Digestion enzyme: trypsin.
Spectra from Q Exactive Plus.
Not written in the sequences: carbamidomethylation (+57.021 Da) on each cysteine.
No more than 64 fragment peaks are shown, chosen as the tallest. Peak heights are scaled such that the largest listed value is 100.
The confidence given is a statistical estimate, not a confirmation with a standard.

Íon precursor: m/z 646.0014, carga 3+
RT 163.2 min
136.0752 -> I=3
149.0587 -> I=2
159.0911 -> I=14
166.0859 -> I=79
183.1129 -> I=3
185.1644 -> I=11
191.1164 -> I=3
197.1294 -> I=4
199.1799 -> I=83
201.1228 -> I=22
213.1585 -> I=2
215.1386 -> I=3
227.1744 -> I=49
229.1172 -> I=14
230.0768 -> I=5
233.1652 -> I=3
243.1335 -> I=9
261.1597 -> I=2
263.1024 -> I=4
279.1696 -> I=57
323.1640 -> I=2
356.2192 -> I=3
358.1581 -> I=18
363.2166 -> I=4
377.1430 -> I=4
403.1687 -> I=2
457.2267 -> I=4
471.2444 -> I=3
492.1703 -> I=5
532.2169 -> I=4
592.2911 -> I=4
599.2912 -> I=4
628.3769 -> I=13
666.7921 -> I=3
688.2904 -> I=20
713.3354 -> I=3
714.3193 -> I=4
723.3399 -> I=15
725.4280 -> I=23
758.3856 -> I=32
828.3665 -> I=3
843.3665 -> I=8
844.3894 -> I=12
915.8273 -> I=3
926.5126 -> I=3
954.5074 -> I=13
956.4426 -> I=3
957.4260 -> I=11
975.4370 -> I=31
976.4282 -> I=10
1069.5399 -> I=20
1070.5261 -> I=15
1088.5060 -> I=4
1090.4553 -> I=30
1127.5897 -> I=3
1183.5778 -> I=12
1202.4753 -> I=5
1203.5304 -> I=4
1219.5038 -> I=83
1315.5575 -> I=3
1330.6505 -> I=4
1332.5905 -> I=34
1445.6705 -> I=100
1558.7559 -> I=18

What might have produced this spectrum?
#1 ILEDMRPVDNFDLVLF, very strong

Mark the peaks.
166.0859 [y1], 185.1644 [LV-CO internal], 197.1294 [PV internal], 199.1799 [a2], 201.1228 [DL-CO internal], 213.1585 [LV internal], 215.1386 [LE-CO internal], 227.1744 [b2], 229.1172 [DL internal], 230.0768 [DN internal], 243.1335 [LE internal], 261.1597 [y2-H2O], 263.1024 [FD internal], 279.1696 [y2], 356.2192 [b3], 358.1581 [LED internal], 377.1430 [DNF internal], 471.2444 [b4], 492.1703 [DNFD internal], 532.2169 [EDMR internal], 592.2911 [b10++], 688.2904 [PVDNFD internal], 723.3399 [b12++], 758.3856 [b6], 926.5126 [a8], 954.5074 [b8], 1069.5399 [b9], 1183.5778 [b10], 1330.6505 [b11], 1445.6705 [b12], 1558.7559 [b13]